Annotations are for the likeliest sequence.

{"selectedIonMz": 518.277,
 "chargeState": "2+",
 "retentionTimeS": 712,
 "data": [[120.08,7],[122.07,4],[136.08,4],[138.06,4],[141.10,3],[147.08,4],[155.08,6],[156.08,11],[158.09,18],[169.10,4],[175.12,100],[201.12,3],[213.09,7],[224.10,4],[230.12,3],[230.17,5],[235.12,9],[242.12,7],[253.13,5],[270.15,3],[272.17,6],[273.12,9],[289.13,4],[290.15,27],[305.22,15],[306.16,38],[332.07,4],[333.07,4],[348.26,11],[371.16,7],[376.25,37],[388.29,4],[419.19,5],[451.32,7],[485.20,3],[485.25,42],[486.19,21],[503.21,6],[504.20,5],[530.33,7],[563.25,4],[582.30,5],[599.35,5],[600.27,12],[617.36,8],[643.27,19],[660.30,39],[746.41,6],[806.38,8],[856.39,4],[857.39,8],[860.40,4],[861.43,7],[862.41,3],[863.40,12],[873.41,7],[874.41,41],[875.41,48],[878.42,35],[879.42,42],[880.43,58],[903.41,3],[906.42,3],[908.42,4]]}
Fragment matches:
158.09 y1-NH3
175.12 y1
224.10 int(PGS-H2O)
242.12 int(PGS)
273.12 y2-NH3
290.15 y2
305.22 whole tag
348.26 a1
371.16 int(PGSE)
376.25 b1
419.19 y3
486.19 int(PGSED)
530.33 b3
563.25 y5
599.35 b4-H2O
617.36 b4
643.27 y6-NH3
660.30 y6
746.41 b5
861.43 b6
Best candidate: (tmtpro)-APGSEDR - high, 99%
Monoisotopic mass: 1034.5317 Da
Intensity explained: 41%
Bond coverage: 6 of 6
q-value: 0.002
Protein: Microtubule-associated protein 1A (Map1a, Q9QYR6)
Residues: 1330-1336
Species: Mus musculus
Neutral mass: 1034.539 Da

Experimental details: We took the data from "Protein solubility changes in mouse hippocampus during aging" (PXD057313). The sample derives from Mus musculus. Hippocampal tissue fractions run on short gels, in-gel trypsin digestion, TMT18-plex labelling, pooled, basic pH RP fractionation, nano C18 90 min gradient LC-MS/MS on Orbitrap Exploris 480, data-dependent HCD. The sample: run type: fraction series; material: hippocampus; fraction: 15. The proteins underwent trypsin digestion. Acquisition details: instrument Orbitrap Exploris 480, fragmentation HCD.